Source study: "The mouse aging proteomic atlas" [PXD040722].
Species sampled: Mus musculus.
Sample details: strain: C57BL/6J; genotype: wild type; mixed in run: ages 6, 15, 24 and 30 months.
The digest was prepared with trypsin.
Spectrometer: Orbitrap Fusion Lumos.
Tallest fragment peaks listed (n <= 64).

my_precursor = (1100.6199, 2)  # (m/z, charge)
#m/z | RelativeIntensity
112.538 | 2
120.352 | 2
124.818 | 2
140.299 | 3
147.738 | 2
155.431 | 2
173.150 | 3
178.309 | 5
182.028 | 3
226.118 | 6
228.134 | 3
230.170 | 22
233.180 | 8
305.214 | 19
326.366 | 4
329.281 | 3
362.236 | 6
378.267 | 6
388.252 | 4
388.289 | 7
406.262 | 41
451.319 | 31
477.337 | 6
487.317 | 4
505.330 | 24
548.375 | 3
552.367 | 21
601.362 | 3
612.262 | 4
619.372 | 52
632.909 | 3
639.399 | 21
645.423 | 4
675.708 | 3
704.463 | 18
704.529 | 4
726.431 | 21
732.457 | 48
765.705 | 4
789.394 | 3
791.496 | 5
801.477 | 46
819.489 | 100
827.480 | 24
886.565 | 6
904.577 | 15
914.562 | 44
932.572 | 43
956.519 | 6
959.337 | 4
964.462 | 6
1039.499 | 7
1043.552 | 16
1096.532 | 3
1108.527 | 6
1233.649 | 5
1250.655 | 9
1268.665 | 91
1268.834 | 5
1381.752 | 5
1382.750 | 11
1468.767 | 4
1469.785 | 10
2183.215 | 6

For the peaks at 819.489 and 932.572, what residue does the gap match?
Observed 113.083, residue mass 113.084, matched to leucine or isoleucine (L/I).

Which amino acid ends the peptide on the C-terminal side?
Lysine [K].

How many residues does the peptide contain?
Residues: 15.

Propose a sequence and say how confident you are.
(+304.21)-TVNLSIPQSETSSTK(+304.21)
How sure: near certain, 99%

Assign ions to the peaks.
226.118 int PQ, 228.134 int NL, 305.214 cleaved tag, 378.267 a1, 406.262 b1, 451.319 y1, 477.337 a2, 487.317 b2-H2O, 505.330 b2, 552.367 y2, 601.362 b3-H2O, 619.372 b3, 639.399 y3, 704.463 a4, 726.431 y4, 732.457 b4, 791.496 a5, 801.477 b5-H2O, 819.489 b5, 827.480 y5, 904.577 a6, 914.562 b6-H2O, 932.572 b6, 956.519 y6, 1043.552 y7, 1250.655 y9-H2O, 1268.665 y9, 1381.752 y10

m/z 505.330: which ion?
The ion b2 accounts for m/z 505.330: the first 2 residues (TV), charge 1+.